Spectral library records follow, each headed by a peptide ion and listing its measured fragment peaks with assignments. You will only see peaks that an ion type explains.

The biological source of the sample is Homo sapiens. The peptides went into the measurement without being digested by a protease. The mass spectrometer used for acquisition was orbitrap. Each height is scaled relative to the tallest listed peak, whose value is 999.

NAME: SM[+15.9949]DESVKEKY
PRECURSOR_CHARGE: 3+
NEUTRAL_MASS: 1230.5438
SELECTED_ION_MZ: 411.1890
136.076;999 <imm Y>,
1231.547;515 <parent>,
182.081;290 <y1>,
567.314;287 <y4>,
171.076;239 <b2-CH4SO>,
499.243;165 <y8 2+>,
864.440;139 <y7-H2O>,
753.411;135 <y6>,
439.217;133 <y3>,
310.176;121 <y2>,
386.239;103 <KEK internal>,
1144.522;97 <y9>,
666.381;89 <y5>,
377.209;84 <y6 2+>,
421.206;76 <y3-H2O>,
235.075;76 <b2>,
550.290;70 <y4-NH3>,
980.451;54 <y8-NH3>,
517.236;44 <b9-NH3 2+>,
502.178;40 <b5-CH4SO>
Assignment confidence: very strong

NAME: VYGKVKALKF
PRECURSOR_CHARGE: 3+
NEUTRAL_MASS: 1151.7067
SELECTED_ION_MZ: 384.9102
136.075;999 <imm Y>,
1053.644;350 <y9>,
890.576;311 <y8>,
120.081;279 <imm F>,
86.097;255 <imm L/I>,
84.081;249 <imm K-NH3>,
1152.714;231 <parent>,
235.144;221 <a2>,
186.123;174 <GK internal>,
705.466;159 <y6>,
166.086;148 <y1>,
294.181;110 <y2>,
606.398;95 <y5>,
448.255;87 <b4>,
441.320;74 <KALK internal>,
478.300;47 <y4>,
285.192;41 <GKV internal>,
242.186;40 <LK internal>,
349.186;38 <YGK internal>,
228.171;33 <KV internal>,
430.242;26 <b4-H2O>,
412.291;22 <VKAL internal>,
313.221;19 <KAL internal>
Assignment confidence: very strong

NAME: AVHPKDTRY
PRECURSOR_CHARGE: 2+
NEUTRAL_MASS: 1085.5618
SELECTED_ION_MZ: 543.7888
779.404;999 <y6>,
110.072;412 <imm H>,
439.230;354 <y3>,
308.171;346 <b3>,
916.460;329 <y7>,
1086.561;313 <parent>,
290.161;172 <b3-H2O>,
84.081;133 <imm K-NH3>,
898.450;101 <y7-H2O>,
648.341;74 <b6>,
235.118;45 <HP internal>,
682.349;39 <y5>,
143.117;38 <a2>,
554.253;37 <y4>,
762.377;21 <y6-NH3>,
136.075;20 <imm Y>,
182.082;18 <y1>,
237.134;12 <VH internal>,
630.326;12 <b6-H2O>
Assignment confidence: very strong

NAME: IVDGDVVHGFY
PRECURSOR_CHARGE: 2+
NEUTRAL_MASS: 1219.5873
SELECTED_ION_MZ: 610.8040
86.096;999 <imm L/I>,
185.165;723 <a2>,
120.081;588 <imm F>,
1008.437;378 <y9>,
523.232;361 <y4>,
136.075;282 <imm Y>,
182.081;247 <y1>,
213.160;155 <b2>,
110.072;154 <imm H>,
1107.505;100 <y10>,
893.417;74 <y8>,
387.151;73 <VDGD internal>,
329.149;69 <y2>,
342.156;48 <HGF internal>,
195.088;47 <HG internal>,
721.355;40 <y6>,
505.217;32 <y4-H2O>,
622.303;31 <y5>,
990.438;22 <y9-H2O>,
892.455;20 <b9>,
237.135;18 <VH internal>,
328.185;15 <b3>
Assignment confidence: very strong

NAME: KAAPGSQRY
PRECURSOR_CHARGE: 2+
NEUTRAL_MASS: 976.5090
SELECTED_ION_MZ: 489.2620
707.346;999 <y6>,
778.383;490 <y7>,
84.081;478 <imm K-NH3>,
977.512;441 <parent>,
849.420;397 <y8>,
271.176;115 <b3>,
610.294;97 <y5>,
101.108;79 <a1>,
253.166;64 <b3-H2O>,
690.321;51 <y6-NH3>,
183.113;49 <b2-NH3>,
200.139;48 <b2>,
254.149;45 <b3-NH3>,
216.098;26 <SQ internal>,
70.066;26 <imm P>,
243.182;15 <a3>,
526.274;15 <PGSQR internal>,
553.270;15 <y4>,
761.351;14 <y7-NH3>,
84.045;11 <imm Q-NH3>,
172.144;10 <a2>
Assignment confidence: very strong